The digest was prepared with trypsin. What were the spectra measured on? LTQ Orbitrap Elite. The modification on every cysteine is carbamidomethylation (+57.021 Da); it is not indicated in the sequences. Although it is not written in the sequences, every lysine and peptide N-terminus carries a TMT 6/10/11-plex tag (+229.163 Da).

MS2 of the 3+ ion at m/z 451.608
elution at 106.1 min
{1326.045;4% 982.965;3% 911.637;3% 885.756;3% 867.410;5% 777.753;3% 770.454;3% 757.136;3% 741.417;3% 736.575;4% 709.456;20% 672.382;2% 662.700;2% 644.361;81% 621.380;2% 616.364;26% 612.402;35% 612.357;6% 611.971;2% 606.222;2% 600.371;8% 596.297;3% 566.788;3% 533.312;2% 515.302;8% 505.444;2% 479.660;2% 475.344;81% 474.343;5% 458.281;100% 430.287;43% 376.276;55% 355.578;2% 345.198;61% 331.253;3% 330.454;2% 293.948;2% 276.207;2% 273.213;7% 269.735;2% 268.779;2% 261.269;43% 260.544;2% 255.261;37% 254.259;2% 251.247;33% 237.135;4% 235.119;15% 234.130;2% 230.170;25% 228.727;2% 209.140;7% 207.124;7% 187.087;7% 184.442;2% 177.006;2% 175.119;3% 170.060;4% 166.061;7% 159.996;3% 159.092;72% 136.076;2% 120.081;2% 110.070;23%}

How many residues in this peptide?
The peptide is 7 residues long.

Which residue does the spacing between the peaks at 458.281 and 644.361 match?
Gap of 186.080 observed, consistent with residue mass 186.079 for tryptophan (W).

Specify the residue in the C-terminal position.
Lysine, written K.

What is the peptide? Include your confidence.
DIWPHVK
Probability correct: 99%
Not ruled out: none found

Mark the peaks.
376.28 [y1] | 475.34 [y2] | 612.40 [y3] | 709.46 [y4] | 345.20 [b1] | 458.28 [b2] | 644.36 [b3] | 741.42 [b4] | 430.29 [a2] | 616.36 [a3] | 207.12 [int. PH-CO] | 209.14 [int. HV-CO] | 235.12 [int. PH] | 237.14 [int. HV] | 110.07 [Imm-H] | 159.09 [Imm-W] | 230.17 [tag ion]

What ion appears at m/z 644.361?
m/z 644.361 is identified as b3, representing the first 3 residues (DIW), charge 1+.

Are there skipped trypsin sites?
None present.